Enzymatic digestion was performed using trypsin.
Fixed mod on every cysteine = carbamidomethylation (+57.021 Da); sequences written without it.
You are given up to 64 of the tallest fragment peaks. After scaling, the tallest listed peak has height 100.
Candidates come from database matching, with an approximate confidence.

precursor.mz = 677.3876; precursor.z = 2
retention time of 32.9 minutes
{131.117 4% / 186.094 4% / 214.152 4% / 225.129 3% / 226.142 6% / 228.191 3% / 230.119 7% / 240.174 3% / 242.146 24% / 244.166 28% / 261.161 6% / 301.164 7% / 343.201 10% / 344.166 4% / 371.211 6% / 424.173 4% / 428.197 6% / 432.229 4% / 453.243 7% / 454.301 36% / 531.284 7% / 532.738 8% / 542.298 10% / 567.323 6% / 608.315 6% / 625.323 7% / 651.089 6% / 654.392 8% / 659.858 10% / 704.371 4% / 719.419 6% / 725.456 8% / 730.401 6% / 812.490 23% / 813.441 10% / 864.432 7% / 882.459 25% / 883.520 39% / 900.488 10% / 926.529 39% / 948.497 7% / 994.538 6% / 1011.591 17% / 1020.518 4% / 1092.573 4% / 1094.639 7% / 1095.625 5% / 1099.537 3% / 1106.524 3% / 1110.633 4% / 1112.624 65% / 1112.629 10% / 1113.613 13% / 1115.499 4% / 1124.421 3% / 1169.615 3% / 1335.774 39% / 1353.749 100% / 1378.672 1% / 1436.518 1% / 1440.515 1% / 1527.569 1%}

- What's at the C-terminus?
  Lysine [K].

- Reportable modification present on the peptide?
  No, nothing to report.

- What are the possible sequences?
  1. LQTQASATVPIPK | 99%

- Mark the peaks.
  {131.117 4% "unknown" / 186.094 4% "unknown" / 214.152 4% "a2" / 225.129 3% "unknown" / 226.142 6% "unknown" / 228.191 3% "unknown" / 230.119 7% "unknown" / 240.174 3% "unknown" / 242.146 24% "b2" / 244.166 28% "y2" / 261.161 6% "unknown" / 301.164 7% "unknown" / 343.201 10% "b3" / 344.166 4% "unknown" / 371.211 6% "unknown" / 424.173 4% "unknown" / 428.197 6% "unknown" / 432.229 4% "unknown" / 453.243 7% "b4-H2O" / 454.301 36% "y4" / 531.284 7% "unknown" / 532.738 8% "unknown" / 542.298 10% "b5" / 567.323 6% "unknown" / 608.315 6% "unknown" / 625.323 7% "unknown" / 651.089 6% "unknown" / 654.392 8% "unknown" / 659.858 10% "unknown" / 704.371 4% "unknown" / 719.419 6% "unknown" / 725.456 8% "y7" / 730.401 6% "unknown" / 812.490 23% "y8" / 813.441 10% "unknown" / 864.432 7% "unknown" / 882.459 25% "b9-H2O" / 883.520 39% "y9" / 900.488 10% "b9" / 926.529 39% "unknown" / 948.497 7% "unknown" / 994.538 6% "y10-NH3" / 1011.591 17% "y10" / 1020.518 4% "unknown" / 1092.573 4% "unknown" / 1094.639 7% "y11-H2O" / 1095.625 5% "y11-NH3" / 1099.537 3% "unknown" / 1106.524 3% "unknown" / 1110.633 4% "b11" / 1112.624 65% "unknown" / 1112.629 10% "y11" / 1113.613 13% "unknown" / 1115.499 4% "unknown" / 1124.421 3% "unknown" / 1169.615 3% "unknown" / 1335.774 39% "unknown" / 1353.749 100% "unknown" / 1378.672 1% "unknown" / 1436.518 1% "unknown" / 1440.515 1% "unknown" / 1527.569 1% "unknown"}

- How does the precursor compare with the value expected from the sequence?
  The expected m/z is 677.3905, making the error -4.2 ppm.

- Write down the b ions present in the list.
  b2, b3, b5, b9 and b11.

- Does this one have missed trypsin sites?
  None were missed.